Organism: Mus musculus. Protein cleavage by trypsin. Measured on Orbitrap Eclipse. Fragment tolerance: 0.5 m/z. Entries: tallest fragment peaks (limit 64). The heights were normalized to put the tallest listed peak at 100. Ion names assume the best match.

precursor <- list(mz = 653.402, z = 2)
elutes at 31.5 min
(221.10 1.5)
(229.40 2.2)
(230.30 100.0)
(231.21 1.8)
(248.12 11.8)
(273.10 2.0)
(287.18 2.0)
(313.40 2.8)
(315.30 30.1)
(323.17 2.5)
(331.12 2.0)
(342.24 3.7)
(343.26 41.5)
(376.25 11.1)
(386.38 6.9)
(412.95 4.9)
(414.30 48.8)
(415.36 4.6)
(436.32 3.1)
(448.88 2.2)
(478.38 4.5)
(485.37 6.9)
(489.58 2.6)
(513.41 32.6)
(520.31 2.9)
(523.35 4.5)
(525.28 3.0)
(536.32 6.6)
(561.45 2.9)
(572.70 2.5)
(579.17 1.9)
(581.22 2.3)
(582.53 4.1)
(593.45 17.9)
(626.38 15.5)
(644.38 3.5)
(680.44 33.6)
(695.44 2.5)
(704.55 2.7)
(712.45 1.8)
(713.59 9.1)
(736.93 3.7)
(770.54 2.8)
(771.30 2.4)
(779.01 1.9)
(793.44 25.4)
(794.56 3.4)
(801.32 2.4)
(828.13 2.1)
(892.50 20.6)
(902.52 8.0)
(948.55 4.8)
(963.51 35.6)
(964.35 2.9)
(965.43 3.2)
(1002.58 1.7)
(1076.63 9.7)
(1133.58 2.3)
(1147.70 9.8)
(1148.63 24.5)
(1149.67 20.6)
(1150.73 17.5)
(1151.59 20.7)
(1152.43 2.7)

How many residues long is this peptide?
The peptide is 8 residues long.

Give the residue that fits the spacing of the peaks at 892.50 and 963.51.
Gap 71.01: alanine (A), residue mass 71.04.

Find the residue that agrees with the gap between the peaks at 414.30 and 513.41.
Here the gap is 99.11, a match for valine (V) with its residue mass of 99.07.

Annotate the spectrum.
y1 +K[TMT6plex] at 376.25, y2 +C[Carbamidomethyl] at 536.32, y3 +G at 593.45, y4 +S at 680.44, y5 +I at 793.44, y6 +V at 892.50, y7 +A at 963.51, b1 +[TMT6plex]-I at 343.26, b2 +A at 414.30, b3 +V at 513.41, b4 +I at 626.38, b5 +S at 713.59, b6 +G at 770.54, b5-H2O at 695.44, a1 at 315.30, a2 at 386.38, a3 at 485.37, a7 at 902.52, precursor-H2O++ at 644.38, b2 isotope at 415.36, y5 isotope at 794.56, y7 isotope at 964.35

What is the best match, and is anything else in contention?
[TMT6plex]-IAVISGC[Carbamidomethyl]K[TMT6plex]
Confidence: high
Could also be: n/a

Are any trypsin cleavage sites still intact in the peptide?
Zero missed sites.